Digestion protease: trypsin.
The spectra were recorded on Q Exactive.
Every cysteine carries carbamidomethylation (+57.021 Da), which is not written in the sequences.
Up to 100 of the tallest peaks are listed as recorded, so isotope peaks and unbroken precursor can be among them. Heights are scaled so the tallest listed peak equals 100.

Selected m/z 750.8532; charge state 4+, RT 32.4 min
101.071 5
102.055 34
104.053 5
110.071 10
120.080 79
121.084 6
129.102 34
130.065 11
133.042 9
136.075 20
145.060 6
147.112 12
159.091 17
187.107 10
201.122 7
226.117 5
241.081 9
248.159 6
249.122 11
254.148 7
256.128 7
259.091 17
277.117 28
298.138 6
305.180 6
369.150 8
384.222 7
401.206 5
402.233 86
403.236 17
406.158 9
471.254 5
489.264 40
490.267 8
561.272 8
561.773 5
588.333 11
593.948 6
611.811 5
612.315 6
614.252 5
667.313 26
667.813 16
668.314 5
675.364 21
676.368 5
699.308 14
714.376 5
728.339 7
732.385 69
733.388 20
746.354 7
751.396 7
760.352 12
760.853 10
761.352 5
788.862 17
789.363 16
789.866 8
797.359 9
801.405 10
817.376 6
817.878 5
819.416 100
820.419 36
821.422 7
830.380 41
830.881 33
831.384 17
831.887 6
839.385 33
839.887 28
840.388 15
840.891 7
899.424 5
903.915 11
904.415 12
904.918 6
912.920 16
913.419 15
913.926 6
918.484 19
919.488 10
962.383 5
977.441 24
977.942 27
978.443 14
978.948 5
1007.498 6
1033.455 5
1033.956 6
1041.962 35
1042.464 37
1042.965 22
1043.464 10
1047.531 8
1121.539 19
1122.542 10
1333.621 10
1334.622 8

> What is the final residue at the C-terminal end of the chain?
Lysine, i.e. K.

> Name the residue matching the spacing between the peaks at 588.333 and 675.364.
The gap amounts to 87.031; the matching residue is serine (S) at residue mass 87.032.

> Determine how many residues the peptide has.
Length: 29 residues.

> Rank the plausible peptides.
SSGHGNTRPINPDWGTFEEVSGSVSPGTK (confidence 99%)

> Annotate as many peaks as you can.
147.11 (y1); 248.16 (y2); 305.18 (y3); 402.23 (y4); 489.26 (y5); 588.33 (y6); 675.36 (y7); 732.39 (y8); 819.42 (y9); 918.48 (y10); 1047.53 (y11); 369.15 (b4); 797.36 (b8); 1007.50 (b10); 1121.54 (b11); 561.27 (b11^2+); 1333.62 (b13); 667.31 (b13^2+); 760.35 (b14^2+); 788.86 (b15^2+); 839.39 (b16^2+); 912.92 (b17^2+); 977.44 (b18^2+); 1041.96 (b19^2+); 129.10 (y1-H2O); 384.22 (y4-H2O); 471.25 (y5-H2O); 714.38 (y8-H2O); 801.41 (y9-H2O); 401.21 (y9-H2O^2+); 830.38 (b16-H2O^2+); 903.92 (b17-H2O^2+); 746.35 (prec-H2O^4+); 145.06 (int. SG); 187.11 (int. VS); 241.08 (int. EE-H2O); 249.12 (int. TF); 256.13 (int. PGT); 259.09 (int. EE); 277.12 (int. FE); 406.16 (int. FEE); 102.06 (immonium E); 110.07 (immonium H); 120.08 (immonium F); 159.09 (immonium W); 121.08 (immonium F M+1); 403.24 (y4 M+1); 490.27 (y5 M+1); 561.77 (b11^2+ M+1); 667.81 (b13^2+ M+1); 668.31 (b13^2+ M+2); 676.37 (y7 M+1); 733.39 (y8 M+1); 760.85 (b14^2+ M+1); 761.35 (b14^2+ M+2); 789.36 (b15^2+ M+1); 789.87 (b15^2+ M+2); 820.42 (y9 M+1); 821.42 (y9 M+2); 830.88 (b16-H2O^2+ M+1); 831.38 (b16-H2O^2+ M+2); 831.89 (b16-H2O^2+ M+3); 839.89 (b16^2+ M+1); 840.39 (b16^2+ M+2); 840.89 (b16^2+ M+3); 904.42 (b17-H2O^2+ M+1); 904.92 (b17-H2O^2+ M+2); 913.42 (b17^2+ M+1); 913.93 (b17^2+ M+2); 919.49 (y10 M+1); 977.94 (b18^2+ M+1); 978.44 (b18^2+ M+2); 978.95 (b18^2+ M+3); 1042.46 (b19^2+ M+1); 1042.97 (b19^2+ M+2); 1043.46 (b19^2+ M+3); 1122.54 (b11 M+1); 1334.62 (b13 M+1)